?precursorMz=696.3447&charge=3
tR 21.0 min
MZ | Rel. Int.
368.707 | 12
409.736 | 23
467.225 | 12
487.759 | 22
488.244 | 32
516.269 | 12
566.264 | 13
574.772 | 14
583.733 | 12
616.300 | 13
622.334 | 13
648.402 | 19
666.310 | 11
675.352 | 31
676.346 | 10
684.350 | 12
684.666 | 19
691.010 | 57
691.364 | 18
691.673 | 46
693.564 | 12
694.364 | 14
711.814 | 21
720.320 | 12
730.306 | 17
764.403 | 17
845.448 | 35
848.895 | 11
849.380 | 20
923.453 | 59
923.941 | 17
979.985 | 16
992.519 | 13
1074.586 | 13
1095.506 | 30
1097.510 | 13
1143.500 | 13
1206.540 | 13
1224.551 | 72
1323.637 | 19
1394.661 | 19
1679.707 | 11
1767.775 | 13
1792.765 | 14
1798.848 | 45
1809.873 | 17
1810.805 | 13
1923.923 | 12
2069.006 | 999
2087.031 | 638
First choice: QLKEH(+57.02)AVEGDC(+57.02)DFQLLK, 0.15 / QLK(+57.02)EHAVEGDC(+57.02)DFQLLK, 0.10 / QLKE(+57.02)HAVEGDC(+57.02)DFQLLK, 0.05
The fragments leave the site open.
Measured neutral mass: 2086.012 Da
Fragment assignments (first sequence): y5 648.402, y7 923.453, y9 1095.506, y10 1224.551, y11 1323.637, y12 1394.661, y16 2+ 979.985, b6 764.403, b8 992.519, b12 2+ 720.320, y10-H2O 1206.540, b5-H2O 675.352, b5-NH3 676.346, b7-H2O 845.448, b8-H2O 2+ 487.759, b8-NH3 2+ 488.244, b9-H2O 2+ 516.269, b12-NH3 2+ 711.814, b14-NH3 2+ 849.380, b15-NH3 1810.805, b16-NH3 1923.923, prec 2087.031

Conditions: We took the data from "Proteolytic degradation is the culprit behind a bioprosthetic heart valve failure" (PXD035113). Derived from Homo sapiens. Proteolysis was carried out with trypsin. Run on maXis.